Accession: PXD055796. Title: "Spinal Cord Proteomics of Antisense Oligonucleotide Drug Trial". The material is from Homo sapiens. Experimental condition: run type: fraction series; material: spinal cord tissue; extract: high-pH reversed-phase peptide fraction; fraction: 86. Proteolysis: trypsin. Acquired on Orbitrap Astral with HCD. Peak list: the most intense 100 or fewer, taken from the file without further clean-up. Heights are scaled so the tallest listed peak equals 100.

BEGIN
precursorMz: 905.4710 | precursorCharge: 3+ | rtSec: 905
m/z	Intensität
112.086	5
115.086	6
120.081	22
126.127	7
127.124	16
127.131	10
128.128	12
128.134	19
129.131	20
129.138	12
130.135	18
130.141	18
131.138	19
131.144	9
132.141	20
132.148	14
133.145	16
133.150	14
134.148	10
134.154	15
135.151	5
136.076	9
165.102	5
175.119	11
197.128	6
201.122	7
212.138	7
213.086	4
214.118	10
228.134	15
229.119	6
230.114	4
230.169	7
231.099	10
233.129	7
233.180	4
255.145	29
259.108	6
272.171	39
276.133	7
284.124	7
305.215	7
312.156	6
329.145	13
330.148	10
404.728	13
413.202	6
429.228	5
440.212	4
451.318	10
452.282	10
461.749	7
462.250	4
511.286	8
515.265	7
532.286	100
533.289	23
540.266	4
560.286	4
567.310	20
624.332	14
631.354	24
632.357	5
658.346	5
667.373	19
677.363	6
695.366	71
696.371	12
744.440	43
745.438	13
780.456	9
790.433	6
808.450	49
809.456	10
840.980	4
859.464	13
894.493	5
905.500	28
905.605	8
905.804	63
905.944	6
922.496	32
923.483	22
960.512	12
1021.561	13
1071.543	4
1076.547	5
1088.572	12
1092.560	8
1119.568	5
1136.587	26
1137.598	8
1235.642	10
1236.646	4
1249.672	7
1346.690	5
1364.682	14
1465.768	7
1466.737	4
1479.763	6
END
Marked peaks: 175.119 is y1 +R, 272.171 is y2 +P, 532.286 is y4 +PY, 631.354 is y5 +V, 744.440 is y6 +L, 859.464 is y7 +N(deam), 960.512 is y8 +T, 1088.572 is y9 +Q, 1235.642 is y10 +F, 1364.682 is y11 +E, 452.282 is b1 +(tmtpro)-F, 567.310 is b2 +D, 624.332 is b3 +G, 695.366 is b4 +A, 808.450 is b5 +L, 922.496 is b6 +N, 1021.561 is b7 +V, 1136.587 is b8 +D, 1249.672 is b9 +L, 1479.763 is b11 +TE, 255.145 is y2-NH3, 515.265 is y4-NH3, 1071.543 is y9-NH3, 677.363 is b4-H2O, 790.433 is b5-H2O, 1119.568 is b8-NH3, 667.373 is a4, 780.456 is a5, 894.493 is a6, 197.128 is internal-VP, 201.122 is internal-DL-CO, 213.086 is internal-TE-H2O, 214.118 is internal-NV, 228.134 is internal-LN, 229.119 is internal-DL, 230.114 is internal-QT, 231.099 is internal-TE, 276.133 is internal-FQ, 329.145 is internal-NVD, 112.086 is imm R-NH3, 120.081 is imm F, 136.076 is imm Y, 305.215 is tag ion, 126.127 is reporter ion, 127.124 is reporter ion, 127.131 is reporter ion, 128.128 is reporter ion, 128.134 is reporter ion, 129.131 is reporter ion, 129.138 is reporter ion, 130.135 is reporter ion, 130.141 is reporter ion, 131.138 is reporter ion, 131.144 is reporter ion, 132.141 is reporter ion, 132.148 is reporter ion, 133.145 is reporter ion, 133.150 is reporter ion, 134.148 is reporter ion, 134.154 is reporter ion, 135.151 is reporter ion, 533.289 is y4 M+1, 632.357 is y5 M+1, 696.371 is b4 M+1, 745.438 is y6 M+1, 809.456 is b5 M+1, 1137.598 is b8 M+1, 1236.646 is y10 M+1
Ranking:
1) (tmtpro)-FDGALNVDLTEFQTN(deam)LVPYPR (99%)
Elemental formula: C118[13C]7H189N27[15N]2O38
Theoretical neutral mass: 2713.3924 Da
Mass error: -0.4 ppm
Matched intensity: 78%